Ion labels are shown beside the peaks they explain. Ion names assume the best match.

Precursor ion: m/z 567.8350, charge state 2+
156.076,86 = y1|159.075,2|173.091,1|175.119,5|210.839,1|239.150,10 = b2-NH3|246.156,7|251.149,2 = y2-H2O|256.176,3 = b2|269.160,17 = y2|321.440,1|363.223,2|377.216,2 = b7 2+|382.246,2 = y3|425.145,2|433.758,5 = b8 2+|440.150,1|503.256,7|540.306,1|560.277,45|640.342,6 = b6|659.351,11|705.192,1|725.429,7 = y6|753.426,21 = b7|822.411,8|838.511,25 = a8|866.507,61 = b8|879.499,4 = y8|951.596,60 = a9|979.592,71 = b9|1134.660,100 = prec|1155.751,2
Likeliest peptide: VRPGETLLIH
Confidence: 99%
Elemental formula: C51H87N15O14 | Monoisotopic mass: 1133.6557 Da | Explained intensity: 83% | Backbone bonds with an ion: 6 of 9 | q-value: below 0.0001 | Measured neutral mass: 1133.655 Da | Termini: one end was not made by the enzyme

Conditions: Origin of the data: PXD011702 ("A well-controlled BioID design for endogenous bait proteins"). The biological material was derived from Homo sapiens. HCT116 cells, doxorubicin 1 µM and biotin 50 µM for 24 h, RIPA lysis, streptavidin bead enrichment of biotinylated proteins, on-bead trypsin digestion, label-free LC-MS/MS on Q Exactive (HCD). The sample: strain: HCT116; material: cells; treatment: doxorubicin and biotin; dose: doxorubicin 1 µM; biotin 50 µM; time: 24 h; medium: McCoy's 5A with dialyzed FBS; extract: streptavidin enrichment of biotinylated proteins. Digest: trypsin. MS used: Q Exactive. Fragment m/z values are singly charged equivalents where a charge could be assigned, and as recorded otherwise.